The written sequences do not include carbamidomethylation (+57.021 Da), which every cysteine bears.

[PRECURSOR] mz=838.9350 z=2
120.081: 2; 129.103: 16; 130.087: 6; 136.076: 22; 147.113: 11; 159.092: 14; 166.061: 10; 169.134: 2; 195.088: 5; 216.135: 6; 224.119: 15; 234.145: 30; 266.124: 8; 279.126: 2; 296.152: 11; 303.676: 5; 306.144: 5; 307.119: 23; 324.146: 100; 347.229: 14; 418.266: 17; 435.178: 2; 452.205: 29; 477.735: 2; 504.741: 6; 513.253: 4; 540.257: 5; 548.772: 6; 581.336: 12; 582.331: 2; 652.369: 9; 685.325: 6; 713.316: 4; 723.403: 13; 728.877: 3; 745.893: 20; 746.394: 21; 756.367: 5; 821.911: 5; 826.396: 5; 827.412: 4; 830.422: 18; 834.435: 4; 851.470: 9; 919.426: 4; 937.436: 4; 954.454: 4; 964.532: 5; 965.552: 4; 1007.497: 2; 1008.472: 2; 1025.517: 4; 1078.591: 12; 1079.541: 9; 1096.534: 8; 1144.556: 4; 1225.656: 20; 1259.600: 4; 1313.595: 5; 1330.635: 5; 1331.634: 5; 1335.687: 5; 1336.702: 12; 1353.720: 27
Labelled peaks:
- y1 +K, 147.113
- y2 +S, 234.145
- y3 +L, 347.229
- y4 +A, 418.266
- y5 +Y, 581.336
- y6 +A, 652.369
- y7 +A, 723.403
- y8 +Q, 851.470
- y10 +NL, 1078.591
- y11 +F, 1225.656
- y12 +Q, 1353.720
- y13++ +H, 745.893
- b2 +WH, 324.146
- b3 +Q, 452.205
- b5 +FN, 713.316
- b6 +L, 826.396
- b7 +Q, 954.454
- b7++, 477.735
- b8++ +A, 513.253
- b9 +A, 1096.534
- b9++, 548.772
- b10 +Y, 1259.600
- b11 +A, 1330.635
- y1-H2O, 129.103
- y1-NH3, 130.087
- y2-H2O, 216.135
- y8-NH3, 834.435
- y12-NH3, 1336.702
- b3-NH3, 435.178
- b7-NH3, 937.436
- b8-H2O, 1007.497
- b8-NH3, 1008.472
- b8-NH3++, 504.741
- b9-NH3++, 540.257
- b11-NH3, 1313.595
- a2, 296.152
- a5, 685.325
- precursor-NH3++, 830.422
- int. HQ, 266.124
- int. AAY, 306.144
- Imm-F, 120.081
- Imm-Y, 136.076
- Imm-W, 159.092
- y13++ isotope, 746.394
- b11 isotope, 1331.634
Putative peptide: WHQFNLQAAYALSK
Confidence in the match: 0.99
PTMs: none | Theoretical neutral mass: 1675.8471 Da | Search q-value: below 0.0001 | Order taken from the database: none

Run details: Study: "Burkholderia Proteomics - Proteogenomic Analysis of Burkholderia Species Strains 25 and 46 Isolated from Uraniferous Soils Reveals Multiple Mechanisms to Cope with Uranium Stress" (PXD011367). The biological material was derived from Burkholderia sp. H5.7(2011). Sample details: strain: SRS-46; genome: SAMN08567954; material: cells; treatment: untreated (no uranium); dose: 0 µM uranium; time: 1 day; medium: 4 M medium with 0.04% yeast extract. Digestion of the proteins employed trypsin. Tandem mass spectra were obtained on Q Exactive.